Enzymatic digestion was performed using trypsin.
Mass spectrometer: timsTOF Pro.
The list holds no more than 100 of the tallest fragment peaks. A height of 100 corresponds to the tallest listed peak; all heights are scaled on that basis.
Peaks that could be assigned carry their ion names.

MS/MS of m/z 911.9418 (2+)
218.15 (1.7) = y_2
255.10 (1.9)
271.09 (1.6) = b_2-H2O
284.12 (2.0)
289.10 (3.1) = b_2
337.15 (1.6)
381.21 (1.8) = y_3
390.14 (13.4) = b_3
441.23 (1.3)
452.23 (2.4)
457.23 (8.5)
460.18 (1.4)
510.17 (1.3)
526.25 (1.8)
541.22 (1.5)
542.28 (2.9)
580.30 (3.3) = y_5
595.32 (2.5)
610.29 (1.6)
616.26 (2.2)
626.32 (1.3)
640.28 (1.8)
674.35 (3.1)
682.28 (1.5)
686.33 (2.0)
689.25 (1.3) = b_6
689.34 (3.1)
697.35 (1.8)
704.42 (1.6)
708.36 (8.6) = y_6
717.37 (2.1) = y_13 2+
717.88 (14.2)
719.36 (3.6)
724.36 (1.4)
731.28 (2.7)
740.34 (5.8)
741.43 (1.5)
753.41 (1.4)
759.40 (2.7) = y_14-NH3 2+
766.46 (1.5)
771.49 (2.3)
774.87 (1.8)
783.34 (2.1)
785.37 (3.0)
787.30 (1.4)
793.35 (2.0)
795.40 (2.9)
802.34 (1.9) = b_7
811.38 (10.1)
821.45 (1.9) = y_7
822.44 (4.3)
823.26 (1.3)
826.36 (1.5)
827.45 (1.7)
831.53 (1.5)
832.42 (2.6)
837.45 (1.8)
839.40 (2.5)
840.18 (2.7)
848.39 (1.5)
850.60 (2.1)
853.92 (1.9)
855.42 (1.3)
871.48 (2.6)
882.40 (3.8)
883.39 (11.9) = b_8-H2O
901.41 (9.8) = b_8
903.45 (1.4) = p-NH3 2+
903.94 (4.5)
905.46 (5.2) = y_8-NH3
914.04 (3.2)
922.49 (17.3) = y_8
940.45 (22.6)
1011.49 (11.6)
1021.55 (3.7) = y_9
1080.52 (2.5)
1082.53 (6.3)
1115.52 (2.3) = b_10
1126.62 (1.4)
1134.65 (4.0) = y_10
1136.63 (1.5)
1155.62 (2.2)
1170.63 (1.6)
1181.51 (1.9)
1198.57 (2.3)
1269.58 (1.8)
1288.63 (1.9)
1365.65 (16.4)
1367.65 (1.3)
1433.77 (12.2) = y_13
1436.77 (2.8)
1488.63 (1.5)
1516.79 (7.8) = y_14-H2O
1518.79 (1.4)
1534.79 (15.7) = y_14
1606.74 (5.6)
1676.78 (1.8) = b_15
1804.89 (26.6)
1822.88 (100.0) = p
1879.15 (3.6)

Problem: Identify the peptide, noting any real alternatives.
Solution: C[Carbamidomethyl]QTPSDLVTLQQAYAK 99%